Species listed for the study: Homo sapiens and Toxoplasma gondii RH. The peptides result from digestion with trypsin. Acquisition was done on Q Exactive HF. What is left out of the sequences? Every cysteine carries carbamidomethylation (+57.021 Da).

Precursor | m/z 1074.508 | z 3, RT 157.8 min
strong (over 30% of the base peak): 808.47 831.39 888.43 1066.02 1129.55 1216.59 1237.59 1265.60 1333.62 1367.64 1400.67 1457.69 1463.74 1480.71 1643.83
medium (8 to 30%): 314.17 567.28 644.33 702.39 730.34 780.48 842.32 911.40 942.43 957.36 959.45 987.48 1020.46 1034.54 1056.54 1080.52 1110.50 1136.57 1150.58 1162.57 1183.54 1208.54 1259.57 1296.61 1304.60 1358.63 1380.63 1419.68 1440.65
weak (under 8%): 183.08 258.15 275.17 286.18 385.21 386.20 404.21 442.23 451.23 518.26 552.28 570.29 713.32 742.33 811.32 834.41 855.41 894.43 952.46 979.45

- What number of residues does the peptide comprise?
  30 residues.

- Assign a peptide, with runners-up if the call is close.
  (ac)-SALAGPLRPPCATEGEDGPSSGLQTYYEQK (0.99)

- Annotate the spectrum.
  * 808.47 = b_8
* 1457.69 = y_13
* 1129.55 = y_9
* 1463.74 = b_14
* 1400.67 = y_12
* 831.39 = y_6
* 1333.62 = y_24-NH3^2
* 1237.59 = b_25-H2O^2
* 1216.59 = y_10
* 959.45 = y_7
* 567.28 = y_4
* 730.34 = y_5
* 1440.65 = y_13-NH3
* 314.17 = b_3
* 942.43 = y_7-NH3
* 780.48 = a_8
* 386.20 = y_3-H2O
* 713.32 = y_5-NH3
* 385.21 = b_4
* 570.29 = int PSSGLQ
* 442.23 = b_5
* 258.15 = y_2-NH3
* 404.21 = y_3
* 286.18 = a_3
* 275.17 = y_2
* 183.08 = b_2-H2O